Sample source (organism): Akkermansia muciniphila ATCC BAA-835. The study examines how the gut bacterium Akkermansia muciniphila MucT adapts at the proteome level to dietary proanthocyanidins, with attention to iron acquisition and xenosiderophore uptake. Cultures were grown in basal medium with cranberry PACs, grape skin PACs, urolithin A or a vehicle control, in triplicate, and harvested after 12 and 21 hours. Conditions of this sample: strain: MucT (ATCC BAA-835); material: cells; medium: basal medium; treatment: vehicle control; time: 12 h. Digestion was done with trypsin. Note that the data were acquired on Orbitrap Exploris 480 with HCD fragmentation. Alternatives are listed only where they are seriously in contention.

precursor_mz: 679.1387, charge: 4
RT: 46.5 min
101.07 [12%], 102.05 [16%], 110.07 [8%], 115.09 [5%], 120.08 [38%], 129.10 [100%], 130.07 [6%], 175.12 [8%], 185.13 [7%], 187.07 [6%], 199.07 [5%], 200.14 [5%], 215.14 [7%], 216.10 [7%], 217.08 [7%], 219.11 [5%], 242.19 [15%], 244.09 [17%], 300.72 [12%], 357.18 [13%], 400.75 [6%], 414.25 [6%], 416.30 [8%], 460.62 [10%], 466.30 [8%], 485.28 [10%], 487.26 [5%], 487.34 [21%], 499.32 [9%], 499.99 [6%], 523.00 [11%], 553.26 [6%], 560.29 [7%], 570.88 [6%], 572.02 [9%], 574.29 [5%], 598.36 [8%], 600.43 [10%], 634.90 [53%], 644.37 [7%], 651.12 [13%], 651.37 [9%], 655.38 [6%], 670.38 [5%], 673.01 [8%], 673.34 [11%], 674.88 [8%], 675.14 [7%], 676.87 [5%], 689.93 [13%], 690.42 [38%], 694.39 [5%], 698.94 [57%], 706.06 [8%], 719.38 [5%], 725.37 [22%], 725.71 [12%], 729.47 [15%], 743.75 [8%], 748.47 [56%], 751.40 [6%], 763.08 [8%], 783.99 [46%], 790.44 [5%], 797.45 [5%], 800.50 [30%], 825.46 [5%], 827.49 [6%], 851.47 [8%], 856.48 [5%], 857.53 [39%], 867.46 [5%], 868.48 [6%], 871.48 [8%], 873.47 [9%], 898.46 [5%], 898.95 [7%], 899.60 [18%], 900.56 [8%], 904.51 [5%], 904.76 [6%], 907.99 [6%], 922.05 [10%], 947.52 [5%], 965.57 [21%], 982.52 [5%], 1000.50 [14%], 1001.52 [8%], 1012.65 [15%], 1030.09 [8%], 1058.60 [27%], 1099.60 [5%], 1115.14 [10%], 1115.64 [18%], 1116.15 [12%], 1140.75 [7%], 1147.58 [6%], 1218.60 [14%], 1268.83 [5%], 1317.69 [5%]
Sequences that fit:
* LKNELGESEFAVQGAKLVAELAKLR (prob. 99%)
Mods: none
Precursor mass error: +3.0 ppm
Bonds covered: 20 of 24
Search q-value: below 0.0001
Taxon: Akkermansia muciniphila
Order taken from the database: L1-K2, N3-E4, G14-A15, K23-L24
Fragment annotation: 698.94 is y13++, 748.47 is y14++, 634.90 is y12++, 783.99 is y15++, 857.53 is y16++, 120.08 is immonium F, 690.42 is y13-NH3++, 800.50 is y7+, 1058.60 is y20++, 965.57 is y18++, 487.34 is y4+, 1115.64 is y21++ M+1, 244.09 is int(NE), 102.05 is immonium E, 1012.65 is y9+, 729.47 is y6+, 242.19 is b2+, 1000.50 is b9+, 1218.60 is b11+, 689.93 is y13-H2O++, 357.18 is int(NEL), 101.07 is immonium Q, 300.72 is y5++, 523.00 is y15+++, 922.05 is y17++, 600.43 is y5+, 485.28 is b4+, 1115.14 is y21++, 572.02 is y16+++, 499.32 is y14+++, 175.12 is y1+, 598.36 is b5+, 1030.09 is y19++, 466.30 is y13+++, 674.88 is precursor-NH3++++, 706.06 is y20+++, 743.75 is y21+++, 416.30 is y3+, 217.08 is int(ES), 216.10 is int(NE-CO), 185.13 is int(LA), 1140.75 is y10+, 675.14 is precursor-NH3++++ M+1, 400.75 is y7++, 1147.58 is b10+, 907.99 is b17++, 570.88 is y10++, 187.07 is int(GE), 655.38 is b6+, 219.11 is int(FA), 1268.83 is y12+, 574.29 is b10++, 199.07 is int(ES-H2O), 200.14 is y3-NH3++, 1317.69 is b12+